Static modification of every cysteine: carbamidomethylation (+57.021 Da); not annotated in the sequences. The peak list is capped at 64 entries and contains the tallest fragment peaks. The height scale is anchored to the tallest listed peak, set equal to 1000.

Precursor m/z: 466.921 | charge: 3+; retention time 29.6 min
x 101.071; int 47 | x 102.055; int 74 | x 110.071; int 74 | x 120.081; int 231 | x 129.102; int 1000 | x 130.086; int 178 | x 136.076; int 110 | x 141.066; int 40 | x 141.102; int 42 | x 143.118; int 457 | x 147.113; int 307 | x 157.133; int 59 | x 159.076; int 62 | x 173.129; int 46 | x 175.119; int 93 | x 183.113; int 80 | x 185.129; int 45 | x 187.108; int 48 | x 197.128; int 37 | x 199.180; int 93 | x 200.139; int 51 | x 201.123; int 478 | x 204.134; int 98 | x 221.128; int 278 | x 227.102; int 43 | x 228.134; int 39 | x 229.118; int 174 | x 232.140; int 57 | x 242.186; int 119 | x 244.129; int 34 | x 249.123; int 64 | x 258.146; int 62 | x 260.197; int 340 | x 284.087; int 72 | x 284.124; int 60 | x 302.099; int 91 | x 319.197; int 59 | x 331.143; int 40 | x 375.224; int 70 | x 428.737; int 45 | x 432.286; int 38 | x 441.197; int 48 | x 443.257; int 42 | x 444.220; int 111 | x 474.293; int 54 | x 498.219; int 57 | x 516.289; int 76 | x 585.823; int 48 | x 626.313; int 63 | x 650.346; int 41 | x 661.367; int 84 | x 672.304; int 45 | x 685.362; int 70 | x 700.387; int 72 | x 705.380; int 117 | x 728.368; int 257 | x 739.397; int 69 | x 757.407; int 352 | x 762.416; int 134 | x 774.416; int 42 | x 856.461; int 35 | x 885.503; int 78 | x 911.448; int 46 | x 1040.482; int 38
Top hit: VEGDLKGPEVDLK (toss-up, 50%); alternatively VEGDLKGPEVDIK (toss-up, 50%)
Mass alone cannot separate the I and L versions.
Fragment ions (first sequence): 102.06 -> immonium E, 129.10 -> y1-H2O, 130.09 -> y1-NH3, 147.11 -> y1, 201.12 -> a2, 229.12 -> b2, 242.19 -> y2-H2O, 258.15 -> a3, 260.20 -> y2, 284.09 -> int(EGD-H2O), 284.12 -> int(GPE), 302.10 -> int(EGD), 375.22 -> y3, 441.20 -> int(PEVD), 443.26 -> y8 2+, 474.29 -> y4, 585.82 -> y11 2+, 650.35 -> y12 2+, 700.39 -> y6, 739.40 -> y7-H2O, 757.41 -> y7, 885.50 -> y8

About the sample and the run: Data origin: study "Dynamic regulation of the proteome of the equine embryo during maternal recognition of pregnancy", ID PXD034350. Sample species: Equus caballus. Sample details: material: embryo (conceptus). Peptides were produced with trypsin as the protease. Peptides were fragmented with HCD and the spectra were recorded on Q Exactive HF.